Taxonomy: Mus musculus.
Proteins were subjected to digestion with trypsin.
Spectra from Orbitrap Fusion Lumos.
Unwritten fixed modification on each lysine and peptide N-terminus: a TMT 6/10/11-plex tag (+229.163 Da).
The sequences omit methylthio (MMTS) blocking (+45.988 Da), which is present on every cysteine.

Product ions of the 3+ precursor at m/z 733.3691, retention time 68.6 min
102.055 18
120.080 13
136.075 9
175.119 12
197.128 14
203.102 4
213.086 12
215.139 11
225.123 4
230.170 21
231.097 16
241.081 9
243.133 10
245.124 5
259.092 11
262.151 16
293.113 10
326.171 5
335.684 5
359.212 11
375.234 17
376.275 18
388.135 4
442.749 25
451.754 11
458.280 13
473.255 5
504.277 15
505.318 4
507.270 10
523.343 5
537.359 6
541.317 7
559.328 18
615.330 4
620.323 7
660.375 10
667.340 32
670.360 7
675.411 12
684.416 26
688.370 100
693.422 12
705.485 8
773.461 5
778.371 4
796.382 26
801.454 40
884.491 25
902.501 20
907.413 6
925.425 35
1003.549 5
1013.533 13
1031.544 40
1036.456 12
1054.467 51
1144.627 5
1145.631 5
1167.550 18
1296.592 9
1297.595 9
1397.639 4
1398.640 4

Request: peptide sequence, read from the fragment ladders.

Charge 3+ and m/z 733.3691 put the neutral mass of the precursor at 2197.085 Da.

From the C-terminus, the y series, with water plus one proton (19.018) as its origin:
y1 175.119: +156.101 = R
y2 262.151: +87.032 = S
y3 375.234: +113.083 = L/I
y4 504.277: +129.043 = E
y5 667.340: +163.063 = Y
y6 796.382: +129.042 = E
y7 925.425: +129.043 = E
y8 1054.467: +129.042 = E
y9 1167.550: +113.083 = L/I
y10 1296.592: +129.042 = E
y11 1397.639: +101.047 = T
From the final y ion to the whole peptide (MH+): 800.45 = residues left unassigned

From a start of one proton (1.007), the b ions read from the N-terminal end:
b1 359.212: +358.205 = perhaps E, after taking off the terminal +229.16
b2 458.280: +99.068 = V
b3 559.328: +101.048 = T
b4 688.370: +129.042 = E
b5 801.454: +113.084 = L/I
b6 902.501: +101.047 = T
b7 1031.544: +129.043 = E
b8 1144.627: +113.083 = L/I

These steps get as far as [gap 358.205]VTELTELEEEYELSR, leaving the gaps open. Mass does not tell L from I, so L stands for either.

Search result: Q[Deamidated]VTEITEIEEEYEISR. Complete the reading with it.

358.205: [TMT6plex]-Q[Deamidated], 358.206 by calculation
Peptide mass: 2197.084 Da (calculated).

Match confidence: 99%
Labelled peaks: 175.119 y(1), 262.151 y(2), 375.234 y(3), 504.277 y(4), 667.340 y(5), 796.382 y(6), 925.425 y(7), 1054.467 y(8), 1167.550 y(9), 1296.592 y(10), 1397.639 y(11), 359.212 b(1), 458.280 b(2), 559.328 b(3), 688.370 b(4), 801.454 b(5), 902.501 b(6), 1031.544 b(7), 1144.627 b(8), 245.124 y(2)-17, 778.371 y(6)-18, 907.413 y(7)-18, 1036.456 y(8)-18, 541.317 b(3)-18, 670.360 b(4)-18, 884.491 b(6)-18, 1013.533 b(7)-18, 660.375 a(4), 773.461 a(5), 1003.549 a(7), 197.128 internal-IT-18, 203.102 internal-TE-28, 213.086 internal-TE-18, 215.139 internal-IT, 225.123 internal-EI-18, 231.097 internal-TE, 241.081 internal-EE-18, 243.133 internal-EI, 259.092 internal-EE, 293.113 internal-EY, 388.135 internal-EEE, 102.055 imm E, 136.075 imm Y, 230.170 tag ion, 1145.631 b(8) isotope, 1297.595 y(10) isotope, 1398.640 y(11) isotope